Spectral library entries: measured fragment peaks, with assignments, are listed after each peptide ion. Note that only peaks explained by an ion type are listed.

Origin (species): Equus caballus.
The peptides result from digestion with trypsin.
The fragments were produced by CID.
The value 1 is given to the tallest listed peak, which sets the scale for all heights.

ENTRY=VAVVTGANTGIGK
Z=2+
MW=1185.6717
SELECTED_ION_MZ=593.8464
peak_mz|Abundance|annotation
72.081|1.00|V immonium
84.080|0.09|K-NH3 immonium
86.098|0.04|L/I immonium
129.102|0.13|y1-H2O+
143.116|0.26|a2+
147.112|0.14|y1+
171.112|0.29|b2+
204.136|0.13|y2+
270.181|0.62|b3+
341.252|0.13|a4+
369.252|0.52|b4+
499.788|0.06|y11-H2O++
508.795|0.28|y11++
527.324|0.06|b6+
589.328|0.26|y6+
717.387|0.35|y8+
818.441|0.58|y9+
917.494|0.16|y10+
Posterior probability: 99%